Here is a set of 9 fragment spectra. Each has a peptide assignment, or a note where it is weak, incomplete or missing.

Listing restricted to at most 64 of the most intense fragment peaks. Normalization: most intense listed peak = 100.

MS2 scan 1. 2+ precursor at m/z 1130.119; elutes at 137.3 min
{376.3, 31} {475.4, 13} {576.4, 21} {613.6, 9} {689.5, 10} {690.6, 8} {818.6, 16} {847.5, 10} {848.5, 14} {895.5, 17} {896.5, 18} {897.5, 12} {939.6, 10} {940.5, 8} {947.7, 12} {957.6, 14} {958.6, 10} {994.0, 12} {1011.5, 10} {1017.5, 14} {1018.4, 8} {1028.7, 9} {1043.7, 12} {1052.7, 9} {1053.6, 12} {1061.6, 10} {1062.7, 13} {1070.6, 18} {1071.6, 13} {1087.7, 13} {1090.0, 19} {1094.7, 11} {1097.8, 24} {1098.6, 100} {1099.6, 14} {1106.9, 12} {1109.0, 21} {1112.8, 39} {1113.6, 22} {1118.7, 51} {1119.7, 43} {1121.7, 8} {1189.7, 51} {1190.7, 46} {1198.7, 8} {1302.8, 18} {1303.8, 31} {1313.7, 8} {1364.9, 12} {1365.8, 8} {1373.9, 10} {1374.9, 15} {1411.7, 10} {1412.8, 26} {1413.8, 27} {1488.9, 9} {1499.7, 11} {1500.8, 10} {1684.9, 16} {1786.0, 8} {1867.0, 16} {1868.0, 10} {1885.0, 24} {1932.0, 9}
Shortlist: {"LISLTDENALAGNEELTVK(tmt)": "99%"}
Calculated monoisotopic mass: 2258.2208 Da; Explained intensity: 42%
Fragment matches: y(1) at 376.3, y(2) at 475.4, y(3) at 576.4, y(4) at 689.5, y(5) at 818.6, b(9)-H2O at 939.6, y(6) at 947.7, b(9) at 957.6, b(9) isotope at 958.6, y(7)-H2O at 1043.7, b(10)-NH3 at 1053.6, y(7) at 1061.6, b(10) at 1070.6, b(10) isotope at 1071.6, y(8) at 1118.7, y(8) isotope at 1119.7, y(9) at 1189.7, y(9) isotope at 1190.7, b(12) at 1198.7, y(10) at 1302.8, y(11) at 1373.9, a(14) at 1413.8, b(18)-NH3 at 1867.0, b(18)-NH3 isotope at 1868.0

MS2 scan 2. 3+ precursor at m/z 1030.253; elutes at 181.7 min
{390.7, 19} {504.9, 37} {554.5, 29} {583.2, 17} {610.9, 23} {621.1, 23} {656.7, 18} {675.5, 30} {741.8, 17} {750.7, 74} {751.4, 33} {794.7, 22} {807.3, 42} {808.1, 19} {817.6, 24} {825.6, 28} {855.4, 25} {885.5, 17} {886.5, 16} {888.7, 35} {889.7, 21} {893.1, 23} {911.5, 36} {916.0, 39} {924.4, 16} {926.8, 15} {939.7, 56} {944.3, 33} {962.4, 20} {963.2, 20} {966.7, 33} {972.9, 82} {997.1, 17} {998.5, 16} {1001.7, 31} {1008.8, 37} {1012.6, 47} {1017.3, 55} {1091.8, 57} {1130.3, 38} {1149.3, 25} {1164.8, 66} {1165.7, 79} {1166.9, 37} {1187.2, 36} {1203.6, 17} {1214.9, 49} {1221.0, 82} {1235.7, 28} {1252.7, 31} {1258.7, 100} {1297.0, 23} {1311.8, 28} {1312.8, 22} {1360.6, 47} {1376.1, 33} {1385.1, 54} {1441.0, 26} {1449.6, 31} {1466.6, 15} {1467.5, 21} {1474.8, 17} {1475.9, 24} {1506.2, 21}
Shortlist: {"(tmt)-LYLHELLEGSDIYFPEIVK(tmt)PPR as its M+2 isotope": "90%"}
Calculated monoisotopic mass: 3085.7258 Da; Explained intensity: 23%
Fragment matches: y(8)++ at 583.2, b(8)++ at 621.1, y(9)++ at 656.7, b(11)++ at 750.7, y(11)++ at 794.7, b(12)++ at 807.3, y(5) at 825.6, b(5) at 885.5, b(13)++ at 888.7, y(14)++ at 924.4, b(14)++ at 962.4, b(6) at 998.5, b(15)-H2O++ at 1001.7, y(8) at 1164.8, y(9) at 1311.8, y(9) isotope at 1312.8, y(10) at 1474.8

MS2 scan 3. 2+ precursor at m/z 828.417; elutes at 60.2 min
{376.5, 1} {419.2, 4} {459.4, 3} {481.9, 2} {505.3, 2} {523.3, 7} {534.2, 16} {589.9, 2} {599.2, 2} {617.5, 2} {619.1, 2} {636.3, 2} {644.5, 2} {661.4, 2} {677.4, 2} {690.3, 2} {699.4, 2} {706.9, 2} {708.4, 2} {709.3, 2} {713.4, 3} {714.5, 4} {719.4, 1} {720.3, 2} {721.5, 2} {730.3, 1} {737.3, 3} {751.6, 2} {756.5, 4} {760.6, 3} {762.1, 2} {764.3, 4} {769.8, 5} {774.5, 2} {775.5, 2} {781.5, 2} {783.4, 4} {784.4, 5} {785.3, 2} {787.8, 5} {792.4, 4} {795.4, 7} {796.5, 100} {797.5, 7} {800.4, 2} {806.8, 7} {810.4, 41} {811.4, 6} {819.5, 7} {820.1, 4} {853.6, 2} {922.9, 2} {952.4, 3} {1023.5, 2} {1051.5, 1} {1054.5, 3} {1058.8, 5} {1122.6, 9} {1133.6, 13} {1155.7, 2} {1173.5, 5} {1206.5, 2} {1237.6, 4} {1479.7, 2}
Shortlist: {"RFDDAVVQSDM(ox)K(tmt)": "99%"}
Calculated monoisotopic mass: 1654.8188 Da; Explained intensity: 18%
Fragment matches: b(3) at 419.2, y(2) at 523.3, b(4) at 534.2, y(4)-NH3 at 708.4, parent-H2O++ at 819.5, y(6) at 952.4, y(8) at 1122.6, b(10) at 1133.6, y(9) at 1237.6

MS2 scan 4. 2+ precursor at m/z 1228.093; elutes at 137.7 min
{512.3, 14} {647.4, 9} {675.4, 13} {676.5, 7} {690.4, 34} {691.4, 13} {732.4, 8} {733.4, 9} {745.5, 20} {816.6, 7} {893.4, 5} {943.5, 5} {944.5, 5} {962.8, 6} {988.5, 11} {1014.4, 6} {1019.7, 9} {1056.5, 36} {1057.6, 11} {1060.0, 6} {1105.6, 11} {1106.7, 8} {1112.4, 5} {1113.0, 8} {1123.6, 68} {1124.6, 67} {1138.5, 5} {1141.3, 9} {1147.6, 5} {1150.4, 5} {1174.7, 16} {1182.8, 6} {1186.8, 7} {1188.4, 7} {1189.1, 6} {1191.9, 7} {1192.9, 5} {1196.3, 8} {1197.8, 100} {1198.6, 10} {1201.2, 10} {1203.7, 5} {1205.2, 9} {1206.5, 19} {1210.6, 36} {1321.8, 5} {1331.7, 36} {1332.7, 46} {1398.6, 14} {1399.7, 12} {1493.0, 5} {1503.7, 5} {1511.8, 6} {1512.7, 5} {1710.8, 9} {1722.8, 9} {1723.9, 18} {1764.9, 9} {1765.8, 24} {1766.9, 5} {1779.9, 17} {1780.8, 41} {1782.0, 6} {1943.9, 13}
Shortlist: {"(tmt)-NPAYGPNIC(cam)DGNFDTVAMLR as its M+1 isotope": "60%", "(tmt)-NPAYGPN(deam)IC(cam)DGNFDTVAMLR": "25%", "something unlisted": "15%"}
Fragment matches (best match): b(3) at 512.3, a(4) at 647.4, b(4) at 675.4, b(4) isotope at 676.5, y(6) at 690.4, y(6) isotope at 691.4, b(5) at 732.4, b(7) at 943.5, b(8) or y(19)++ at 1056.5, y(10)-H2O at 1105.6, y(10)-H2O isotope at 1106.7, y(10) at 1123.6, b(10) at 1331.7, y(12) at 1398.6, y(12) isotope at 1399.7, y(13) at 1511.8, y(13) isotope at 1512.7, y(15) at 1722.8, b(14) at 1764.9, y(16) at 1779.9

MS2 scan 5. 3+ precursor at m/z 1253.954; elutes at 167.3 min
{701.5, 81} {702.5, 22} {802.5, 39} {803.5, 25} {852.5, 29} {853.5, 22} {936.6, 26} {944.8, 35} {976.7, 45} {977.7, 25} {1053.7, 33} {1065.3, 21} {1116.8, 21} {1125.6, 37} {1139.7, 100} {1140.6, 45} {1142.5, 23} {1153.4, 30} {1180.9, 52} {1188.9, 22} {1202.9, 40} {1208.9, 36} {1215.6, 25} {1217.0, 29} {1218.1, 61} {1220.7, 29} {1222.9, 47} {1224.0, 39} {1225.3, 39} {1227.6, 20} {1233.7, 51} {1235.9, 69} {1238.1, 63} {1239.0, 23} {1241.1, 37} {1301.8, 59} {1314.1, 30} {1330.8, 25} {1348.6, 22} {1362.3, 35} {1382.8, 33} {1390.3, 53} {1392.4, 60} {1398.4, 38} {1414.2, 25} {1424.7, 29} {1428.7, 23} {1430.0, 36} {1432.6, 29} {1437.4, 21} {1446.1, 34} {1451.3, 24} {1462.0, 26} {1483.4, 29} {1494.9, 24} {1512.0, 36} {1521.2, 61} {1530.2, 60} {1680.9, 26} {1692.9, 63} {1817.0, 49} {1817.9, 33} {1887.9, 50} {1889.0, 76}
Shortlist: {"(tmt)-IGFPETAEEELEEIASENSDSIYSSTPEVK(tmt) as its M+1 isotope": "55%", "something unlisted": "45%"}
Fragment matches: y(4) at 701.5, y(4) isotope at 702.5, y(5) at 802.5, y(5) isotope at 803.5, b(13)++ at 852.5, y(15)++ at 936.6, b(15)++ at 944.8, y(7) at 976.7, y(7) isotope at 977.7, y(8) at 1139.7, y(8) isotope at 1140.6, b(19)++ at 1153.4, b(22)-H2O++ at 1301.8, b(23)++ at 1392.4, b(11)-NH3 at 1428.7, b(26)++ at 1530.2, b(14) at 1817.0, b(14) isotope at 1817.9, b(15) at 1887.9

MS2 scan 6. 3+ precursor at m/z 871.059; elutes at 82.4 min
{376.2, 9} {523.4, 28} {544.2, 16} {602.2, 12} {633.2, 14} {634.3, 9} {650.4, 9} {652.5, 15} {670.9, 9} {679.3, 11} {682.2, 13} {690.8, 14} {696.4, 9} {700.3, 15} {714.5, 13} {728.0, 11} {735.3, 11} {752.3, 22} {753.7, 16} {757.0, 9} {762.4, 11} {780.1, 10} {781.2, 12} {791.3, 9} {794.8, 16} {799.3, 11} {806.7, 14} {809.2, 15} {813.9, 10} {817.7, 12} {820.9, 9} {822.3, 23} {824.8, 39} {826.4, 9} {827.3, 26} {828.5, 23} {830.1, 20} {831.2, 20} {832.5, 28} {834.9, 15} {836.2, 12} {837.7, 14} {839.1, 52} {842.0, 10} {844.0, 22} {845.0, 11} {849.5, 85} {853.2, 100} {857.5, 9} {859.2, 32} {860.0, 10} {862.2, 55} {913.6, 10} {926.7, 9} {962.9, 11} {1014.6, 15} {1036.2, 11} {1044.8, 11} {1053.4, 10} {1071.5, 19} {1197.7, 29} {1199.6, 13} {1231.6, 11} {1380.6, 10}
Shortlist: {"DQDC(cam)DK(tmt)FNQC(cam)GTC(cam)TEFK(tmt)": "99%"}
Calculated monoisotopic mass: 2610.1555 Da; Explained intensity: 12%
Fragment matches: y(2) at 523.4, y(3) at 652.5, b(9)++ at 690.8, b(11)++ at 799.3, y(5) at 913.6, y(6) at 1014.6, b(15)-H2O++ at 1036.2, y(7) at 1071.5, y(8) at 1231.6, b(9) at 1380.6

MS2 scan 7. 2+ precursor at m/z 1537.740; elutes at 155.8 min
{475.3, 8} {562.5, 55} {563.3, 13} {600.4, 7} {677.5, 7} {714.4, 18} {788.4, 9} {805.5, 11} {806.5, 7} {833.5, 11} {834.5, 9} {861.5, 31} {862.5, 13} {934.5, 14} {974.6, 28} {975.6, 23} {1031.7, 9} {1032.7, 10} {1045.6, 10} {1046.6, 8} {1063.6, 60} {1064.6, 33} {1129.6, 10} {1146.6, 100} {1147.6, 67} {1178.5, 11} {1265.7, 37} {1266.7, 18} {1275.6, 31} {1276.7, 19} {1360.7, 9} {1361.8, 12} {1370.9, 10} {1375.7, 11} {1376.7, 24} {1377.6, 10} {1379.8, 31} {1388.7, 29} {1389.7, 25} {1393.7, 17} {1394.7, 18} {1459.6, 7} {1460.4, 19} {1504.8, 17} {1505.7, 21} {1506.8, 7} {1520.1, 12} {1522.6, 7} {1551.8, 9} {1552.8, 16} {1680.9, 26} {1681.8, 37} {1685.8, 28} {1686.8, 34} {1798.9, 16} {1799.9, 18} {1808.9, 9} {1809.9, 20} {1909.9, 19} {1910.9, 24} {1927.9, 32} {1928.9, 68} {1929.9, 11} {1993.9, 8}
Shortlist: {"(tmt)-SPWNFLGDELYEQSDEEQDSVK(tmt) as its M+1 isotope": "99%"}
Calculated monoisotopic mass: 3072.4606 Da; Explained intensity: 77%
Fragment matches: y(2) at 475.3, y(3) at 562.5, y(3) isotope at 563.3, b(3) at 600.4, y(4) at 677.5, b(4) at 714.4, y(5)-NH3 at 788.4, y(5) at 805.5, y(5) isotope at 806.5, a(5) at 833.5, b(5) at 861.5, b(5) isotope at 862.5, y(6) at 934.5, b(6) at 974.6, b(7) at 1031.7, y(7)-H2O at 1045.6, y(7) at 1063.6, y(7) isotope at 1064.6, b(8)-NH3 at 1129.6, b(8) at 1146.6, b(8) isotope at 1147.6, y(8) at 1178.5, y(9) at 1265.7, y(9) isotope at 1266.7, b(9) at 1275.6, b(9) isotope at 1276.7, a(10) at 1360.7, y(10)-H2O at 1375.7, y(10)-NH3 at 1376.7, y(10)-NH3 isotope at 1377.6, b(10) at 1388.7, b(10) isotope at 1389.7, y(10) at 1393.7, y(10) isotope at 1394.7, y(11)-H2O at 1504.8, y(11)-NH3 at 1505.7, y(11)-NH3 isotope at 1506.8, y(11) at 1522.6, b(11) at 1551.8, b(12) at 1680.9, y(12) at 1685.8, y(12) isotope at 1686.8, y(13) at 1798.9, y(13) isotope at 1799.9, b(13) at 1808.9, y(14)-H2O at 1909.9, y(14) at 1927.9, b(15)-NH3 at 1993.9

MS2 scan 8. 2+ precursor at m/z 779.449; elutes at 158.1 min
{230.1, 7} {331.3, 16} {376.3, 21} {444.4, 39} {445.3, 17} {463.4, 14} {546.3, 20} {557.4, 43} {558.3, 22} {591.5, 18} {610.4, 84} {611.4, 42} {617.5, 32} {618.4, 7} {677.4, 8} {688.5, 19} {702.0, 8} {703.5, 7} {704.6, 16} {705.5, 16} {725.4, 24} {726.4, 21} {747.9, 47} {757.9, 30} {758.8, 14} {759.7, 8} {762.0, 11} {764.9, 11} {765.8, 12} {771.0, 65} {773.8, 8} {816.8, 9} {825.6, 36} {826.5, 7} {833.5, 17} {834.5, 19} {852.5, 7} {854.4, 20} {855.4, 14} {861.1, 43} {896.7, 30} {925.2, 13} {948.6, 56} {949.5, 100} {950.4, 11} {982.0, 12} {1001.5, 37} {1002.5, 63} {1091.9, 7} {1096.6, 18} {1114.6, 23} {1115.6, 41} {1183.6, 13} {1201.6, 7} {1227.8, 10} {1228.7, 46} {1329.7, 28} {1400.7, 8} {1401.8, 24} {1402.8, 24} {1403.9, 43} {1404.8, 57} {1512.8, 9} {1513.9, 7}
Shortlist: {"(tmt)-TLLFEDFSK(tmt)": "99%"}
Calculated monoisotopic mass: 1556.8856 Da; Explained intensity: 31%
Fragment matches: b(1) at 331.3, y(1) at 376.3, b(2) at 444.4, y(2) at 463.4, b(3) at 557.4, y(3) at 610.4, y(3) isotope at 611.4, b(4) at 704.6, y(4) at 725.4, b(5) at 833.5, y(5) at 854.4, b(6) at 948.6, y(6) at 1001.5, y(7)-H2O at 1096.6, y(7) at 1114.6, y(8) at 1227.8

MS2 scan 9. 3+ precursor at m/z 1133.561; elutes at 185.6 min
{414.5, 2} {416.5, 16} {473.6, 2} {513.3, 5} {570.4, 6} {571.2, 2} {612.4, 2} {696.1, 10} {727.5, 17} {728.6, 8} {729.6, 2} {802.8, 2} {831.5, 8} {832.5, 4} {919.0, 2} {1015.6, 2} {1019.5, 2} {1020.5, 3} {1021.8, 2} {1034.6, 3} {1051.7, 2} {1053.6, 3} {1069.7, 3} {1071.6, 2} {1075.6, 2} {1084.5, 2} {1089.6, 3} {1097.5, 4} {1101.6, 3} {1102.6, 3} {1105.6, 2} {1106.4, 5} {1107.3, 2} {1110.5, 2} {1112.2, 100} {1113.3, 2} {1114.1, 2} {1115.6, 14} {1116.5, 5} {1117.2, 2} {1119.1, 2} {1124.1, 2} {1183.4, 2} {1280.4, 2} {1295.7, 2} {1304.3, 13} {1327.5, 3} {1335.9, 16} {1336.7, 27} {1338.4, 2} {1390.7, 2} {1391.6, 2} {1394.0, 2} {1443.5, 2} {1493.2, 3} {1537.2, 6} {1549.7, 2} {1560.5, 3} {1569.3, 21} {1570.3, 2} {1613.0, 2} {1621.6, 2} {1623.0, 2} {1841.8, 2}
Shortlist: {"(tmt)-AIVVDPLNGWM(ox)YWTDWEEDPK(tmt)DSR as its M+2 isotope": "75%", "(tmt)-AIVVDPLN(deam)GWM(ox)YWTDWEEDPK(tmt)DSR as its M+1 isotope": "10%", "something unlisted": "15%"}
Fragment matches (best match): b(2) at 414.5, y(5)++ at 416.5, b(3) at 513.3, b(4) at 612.4, b(5) at 727.5, b(5) isotope at 728.6, y(5) at 831.5, y(5) isotope at 832.5, b(8)-NH3 at 1034.6, y(7) at 1075.6, y(19)++ at 1335.9

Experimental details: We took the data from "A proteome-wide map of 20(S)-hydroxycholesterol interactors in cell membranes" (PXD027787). Sample species: Mus musculus. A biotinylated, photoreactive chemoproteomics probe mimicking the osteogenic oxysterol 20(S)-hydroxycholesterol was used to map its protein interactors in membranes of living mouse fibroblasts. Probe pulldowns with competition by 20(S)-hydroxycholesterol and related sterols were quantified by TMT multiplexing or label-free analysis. Recorded for this sample: strain: NIH3T3; material: cell lysate; extract: biotinylated 20(S)-hydroxycholesterol probe pulldown; method: TMT6plex labelling, real-time search. The proteins were cleaved with trypsin. The method of fragmentation was CID. Fragment masses are of low resolution, good to about 0.5 m/z.